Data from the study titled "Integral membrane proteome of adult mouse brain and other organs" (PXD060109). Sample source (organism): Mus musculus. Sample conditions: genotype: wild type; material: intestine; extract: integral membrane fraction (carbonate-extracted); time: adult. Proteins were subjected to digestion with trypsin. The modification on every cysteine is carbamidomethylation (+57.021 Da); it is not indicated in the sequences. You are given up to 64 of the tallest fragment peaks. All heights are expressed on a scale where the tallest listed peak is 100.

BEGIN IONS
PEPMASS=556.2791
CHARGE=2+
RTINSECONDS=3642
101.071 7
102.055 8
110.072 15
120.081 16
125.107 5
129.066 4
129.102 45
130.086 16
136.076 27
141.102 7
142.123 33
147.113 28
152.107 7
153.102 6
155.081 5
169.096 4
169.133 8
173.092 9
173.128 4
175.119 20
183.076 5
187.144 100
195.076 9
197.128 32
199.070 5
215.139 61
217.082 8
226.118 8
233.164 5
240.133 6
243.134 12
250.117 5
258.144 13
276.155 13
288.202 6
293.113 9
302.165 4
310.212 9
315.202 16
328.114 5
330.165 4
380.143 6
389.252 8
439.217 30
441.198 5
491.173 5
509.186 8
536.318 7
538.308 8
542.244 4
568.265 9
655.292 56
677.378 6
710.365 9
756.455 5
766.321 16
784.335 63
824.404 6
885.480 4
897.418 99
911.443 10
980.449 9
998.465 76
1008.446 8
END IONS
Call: ITLESEYEK (confidence 99%)
PTMs: none
Elemental formula: C49H78N10O19
Monoisotopic mass: 1110.5445 Da
Precursor error: -0.7 ppm
Intensity explained: 72%
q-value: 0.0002
Precursor neutral mass: 1110.544 Da
Residues whose order the peaks leave open: none
Assigned peaks:
mz,ion
102.055,imm. E
129.102,y1-H2O
130.086,y1-NH3
136.076,imm. Y
147.113,y1
187.144,a2
197.128,b2-H2O
199.070,int(ES-H2O)
215.139,b2
217.082,int(ES)
243.134,int(LE)
258.144,y2-H2O
276.155,y2
293.113,int(EY)
310.212,b3-H2O
330.165,int(LES)
380.143,int(SEY)
439.217,y3
509.186,int(ESEY)
568.265,y4
655.292,y5
766.321,y6-H2O
784.335,y6
897.418,y7
980.449,y8-H2O
998.465,y8